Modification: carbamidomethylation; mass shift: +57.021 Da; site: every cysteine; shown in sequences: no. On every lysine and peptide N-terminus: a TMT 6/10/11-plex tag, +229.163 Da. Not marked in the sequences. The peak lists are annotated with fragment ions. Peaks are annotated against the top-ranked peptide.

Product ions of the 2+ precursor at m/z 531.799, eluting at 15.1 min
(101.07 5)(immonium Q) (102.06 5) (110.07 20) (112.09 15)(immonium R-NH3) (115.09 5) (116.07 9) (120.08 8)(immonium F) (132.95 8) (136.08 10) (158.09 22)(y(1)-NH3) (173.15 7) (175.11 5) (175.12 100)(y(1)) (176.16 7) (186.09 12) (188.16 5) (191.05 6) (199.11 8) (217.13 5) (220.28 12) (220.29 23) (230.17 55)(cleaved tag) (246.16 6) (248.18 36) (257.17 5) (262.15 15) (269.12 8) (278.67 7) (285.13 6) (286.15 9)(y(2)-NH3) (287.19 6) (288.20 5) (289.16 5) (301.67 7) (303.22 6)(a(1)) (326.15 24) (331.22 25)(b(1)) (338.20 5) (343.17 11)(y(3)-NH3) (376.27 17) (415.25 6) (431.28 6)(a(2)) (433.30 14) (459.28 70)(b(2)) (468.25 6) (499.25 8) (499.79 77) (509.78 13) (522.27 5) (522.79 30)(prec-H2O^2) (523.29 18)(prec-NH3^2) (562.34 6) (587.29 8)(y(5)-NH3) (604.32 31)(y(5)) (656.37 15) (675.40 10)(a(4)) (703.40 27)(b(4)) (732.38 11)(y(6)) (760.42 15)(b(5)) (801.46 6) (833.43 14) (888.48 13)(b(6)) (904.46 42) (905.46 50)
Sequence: TQPFGQR
ID confidence: probable, 95%
Modified residues: only the fixed ones | Chemical formula: C44[13C]4H76N13[15N]O13 | Theoretical neutral mass: 1061.5821 Da | Share of listed intensity explained: 47% | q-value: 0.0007 | From protein: Dehydratase (DQK91_08020, A0A6P1ZIX0) | Neutral mass: 1061.583 Da | Residues the ladder does not order: P3-F4

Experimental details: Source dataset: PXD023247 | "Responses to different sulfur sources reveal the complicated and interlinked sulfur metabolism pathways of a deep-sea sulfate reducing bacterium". Organism(s): Oceanidesulfovibrio marinus. The sample: run type: fraction series; strain: CS1; material: cells. Enzymatic digestion was performed using trypsin. Tandem mass spectra were obtained on Q Exactive Plus by means of HCD fragmentation.